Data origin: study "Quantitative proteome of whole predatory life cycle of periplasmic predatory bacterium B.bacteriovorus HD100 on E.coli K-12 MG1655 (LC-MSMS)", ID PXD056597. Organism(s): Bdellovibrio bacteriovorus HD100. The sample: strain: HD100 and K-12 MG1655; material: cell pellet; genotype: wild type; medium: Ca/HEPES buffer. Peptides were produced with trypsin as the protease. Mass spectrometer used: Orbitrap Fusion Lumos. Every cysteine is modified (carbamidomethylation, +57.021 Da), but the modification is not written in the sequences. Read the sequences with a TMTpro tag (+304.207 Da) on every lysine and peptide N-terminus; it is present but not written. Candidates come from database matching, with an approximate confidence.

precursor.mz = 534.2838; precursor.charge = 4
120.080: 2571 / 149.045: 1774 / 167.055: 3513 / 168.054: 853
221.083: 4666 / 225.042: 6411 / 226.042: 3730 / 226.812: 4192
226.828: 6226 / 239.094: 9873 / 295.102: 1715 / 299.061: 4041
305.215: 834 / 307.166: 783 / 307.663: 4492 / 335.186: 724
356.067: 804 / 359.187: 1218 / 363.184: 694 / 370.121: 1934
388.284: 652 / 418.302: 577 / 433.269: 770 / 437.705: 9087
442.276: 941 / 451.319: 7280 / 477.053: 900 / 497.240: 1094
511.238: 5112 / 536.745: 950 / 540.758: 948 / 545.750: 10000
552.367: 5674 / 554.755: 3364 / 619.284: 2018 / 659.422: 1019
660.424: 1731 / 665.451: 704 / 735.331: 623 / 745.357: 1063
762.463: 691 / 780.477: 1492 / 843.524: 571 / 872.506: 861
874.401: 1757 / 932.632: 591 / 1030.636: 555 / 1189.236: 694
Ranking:
  HDGMEFSFVDLTK (confidence 99%)
Chemical formula: C84[13C]14H150N18[15N]4O28S
Calculated monoisotopic mass: 2133.1062 Da
Mass error: -0.0 ppm
Cleavages seen: 10 of 12
Taxon: Bdellovibrio bacteriovorus
Measured neutral mass: 2133.106 Da
What each peak is: 545.750 b(7)-H2O++ | 437.705 b(5)++ | 451.319 y(1) | 552.367 y(2) | 511.238 b(6)++ | 307.663 b(3)++ | 554.755 b(7)++ | 120.080 imm F | 619.284 b(8)-H2O++ | 874.401 b(5) | 780.477 y(4) | 745.357 b(4) | 442.276 b(1) | 305.215 cleaved tag | 665.451 y(3) | 762.463 y(4)-H2O | 735.331 b(10)++